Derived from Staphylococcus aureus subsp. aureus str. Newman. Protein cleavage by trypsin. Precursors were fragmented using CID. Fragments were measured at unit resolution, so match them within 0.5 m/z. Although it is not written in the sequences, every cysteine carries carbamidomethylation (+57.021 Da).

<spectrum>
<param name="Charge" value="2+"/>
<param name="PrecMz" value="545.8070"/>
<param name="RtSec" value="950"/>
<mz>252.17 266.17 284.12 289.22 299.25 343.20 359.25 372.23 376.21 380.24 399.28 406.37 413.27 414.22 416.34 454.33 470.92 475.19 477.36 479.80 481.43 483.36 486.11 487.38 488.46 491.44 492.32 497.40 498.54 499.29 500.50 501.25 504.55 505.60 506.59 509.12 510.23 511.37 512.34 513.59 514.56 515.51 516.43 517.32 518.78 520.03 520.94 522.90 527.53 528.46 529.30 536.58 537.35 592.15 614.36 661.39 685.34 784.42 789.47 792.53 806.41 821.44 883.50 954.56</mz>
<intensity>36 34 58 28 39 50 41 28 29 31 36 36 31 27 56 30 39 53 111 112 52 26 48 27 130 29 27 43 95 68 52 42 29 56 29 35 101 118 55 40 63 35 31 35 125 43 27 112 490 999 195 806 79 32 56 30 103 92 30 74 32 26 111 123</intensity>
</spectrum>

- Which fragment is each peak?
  {"b_3-18": 289.22, "y_3": 299.25, "b_4": 406.37, "y_4": 414.22, "b_5": 477.36, "parent-18^2": 536.58, "y_6": 614.36, "y_7": 685.34, "y_8": 784.42, "b_8": 792.53, "y_9": 883.50, "y_10": 954.56}

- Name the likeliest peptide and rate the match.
  1. K(+8.01)AVVAAEDSGK(+8.01) - 99%